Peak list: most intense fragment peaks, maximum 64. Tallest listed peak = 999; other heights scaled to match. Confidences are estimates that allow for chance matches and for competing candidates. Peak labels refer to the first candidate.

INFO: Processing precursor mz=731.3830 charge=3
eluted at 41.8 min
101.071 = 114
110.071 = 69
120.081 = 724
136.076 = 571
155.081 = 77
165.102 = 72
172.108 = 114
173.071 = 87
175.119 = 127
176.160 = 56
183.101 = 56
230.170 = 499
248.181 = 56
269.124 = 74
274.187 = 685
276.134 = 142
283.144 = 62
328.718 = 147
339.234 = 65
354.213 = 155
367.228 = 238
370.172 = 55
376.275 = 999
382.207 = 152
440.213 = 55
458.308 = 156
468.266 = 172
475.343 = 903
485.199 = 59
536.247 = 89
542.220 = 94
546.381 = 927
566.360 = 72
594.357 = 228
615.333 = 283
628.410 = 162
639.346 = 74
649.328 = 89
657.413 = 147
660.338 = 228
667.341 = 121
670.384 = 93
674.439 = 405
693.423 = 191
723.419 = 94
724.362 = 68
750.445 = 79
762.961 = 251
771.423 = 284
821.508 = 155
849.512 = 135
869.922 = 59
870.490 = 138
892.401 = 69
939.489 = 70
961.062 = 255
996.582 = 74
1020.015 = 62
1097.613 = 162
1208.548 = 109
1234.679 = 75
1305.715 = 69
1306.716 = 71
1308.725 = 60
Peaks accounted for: imm. Q 101.071 | imm. F 120.081 | imm. Y 136.076 | internal GP 155.081 | intact tag 230.170 | b4 269.124 | internal FQ 276.134 | a5 354.213 | internal GPSQ 370.172 | y1 376.275 | b5 382.207 | internal PGLGD 440.213 | y2 475.343 | internal PSQGD 485.199 | b7-H2O 536.247 | y3 546.381 | a8 639.346 | b8-H2O 649.328 | y4-NH3 657.413 | b8 667.341 | y4 674.439 | b9 724.362 | y5 821.508 | b14 1208.548
Top hit: GGPGLGDIGPSQGDYFQAVK(tmt)
Confidence in the match: 90%
Monoisotopic mass: 2191.1112 Da; Precursor mass error: +7.3 ppm; Matched intensity: 55%; Backbone bonds with an ion: 10 of 19; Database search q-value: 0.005; Precursor neutral mass: 2191.127 Da

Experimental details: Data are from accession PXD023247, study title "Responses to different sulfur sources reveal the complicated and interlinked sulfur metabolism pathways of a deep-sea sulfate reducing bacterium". Sampled organism(s): Oceanidesulfovibrio marinus. Recorded for this sample: run type: fraction series; strain: CS1; material: cells. The digesting enzyme was trypsin. Which instrument and fragmentation? Q Exactive Plus and HCD.